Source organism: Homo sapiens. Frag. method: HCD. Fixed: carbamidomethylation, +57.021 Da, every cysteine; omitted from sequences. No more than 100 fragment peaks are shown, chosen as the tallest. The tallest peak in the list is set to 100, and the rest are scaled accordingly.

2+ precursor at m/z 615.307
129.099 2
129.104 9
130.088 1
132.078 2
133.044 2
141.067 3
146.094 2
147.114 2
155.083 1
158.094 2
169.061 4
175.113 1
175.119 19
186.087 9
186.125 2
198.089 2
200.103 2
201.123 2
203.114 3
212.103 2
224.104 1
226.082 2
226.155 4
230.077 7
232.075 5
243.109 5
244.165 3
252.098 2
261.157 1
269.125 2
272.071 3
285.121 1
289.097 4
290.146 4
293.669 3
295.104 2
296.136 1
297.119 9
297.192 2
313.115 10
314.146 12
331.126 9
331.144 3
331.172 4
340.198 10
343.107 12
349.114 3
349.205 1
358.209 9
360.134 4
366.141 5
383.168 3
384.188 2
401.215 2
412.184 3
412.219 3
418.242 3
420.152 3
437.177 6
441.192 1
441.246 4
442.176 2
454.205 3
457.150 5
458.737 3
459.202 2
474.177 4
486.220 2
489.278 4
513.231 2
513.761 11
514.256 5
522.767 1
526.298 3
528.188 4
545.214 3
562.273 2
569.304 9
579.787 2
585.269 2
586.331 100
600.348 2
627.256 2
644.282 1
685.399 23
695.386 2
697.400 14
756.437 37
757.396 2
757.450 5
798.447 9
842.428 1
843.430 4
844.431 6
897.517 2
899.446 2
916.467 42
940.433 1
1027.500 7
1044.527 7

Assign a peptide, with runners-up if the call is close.
ANQCAVPAKDR (prob. 99%)

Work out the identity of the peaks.
Imm-C(cam) at 133.044; a2 at 158.094; b2-NH3 at 169.061; y1 at 175.119; b2 at 186.087; int. CA at 232.075; int. NQ at 243.109; int. QC at 289.097; y2 at 290.146; y5²⁺ at 293.669; b3-H2O at 296.136; b3-NH3 at 297.119; int. PAK at 297.192; b3 at 314.146; int. CAV at 331.144; int. QCA at 360.134; y3-NH3 at 401.215; int. PAKD at 412.219; y3 at 418.242; b4-NH3 at 457.150; y8²⁺ at 458.737; int. QCAV at 459.202; b4 at 474.177; y4 at 489.278; y9-H2O²⁺ at 513.761; y9-NH3²⁺ at 514.256; y9²⁺ at 522.767; b5-NH3 at 528.188; b5 at 545.214; y5-NH3 at 569.304; y10²⁺ at 579.787; y5 at 586.331; b6-NH3 at 627.256; b6 at 644.282; y6 at 685.399; y7 at 756.437; y8-NH3 at 899.446; y8 at 916.467; y9-NH3 at 1027.500; y9 at 1044.527

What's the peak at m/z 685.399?
The peak at m/z 685.399 comes from y6, that is, the last 6 residues (VPAKDR), charge 1+.

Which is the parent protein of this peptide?
Trefoil factor 3 (TFF3, Q07654), residues 29 to 39.

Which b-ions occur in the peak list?
b2, b3, b4, b5 and b6.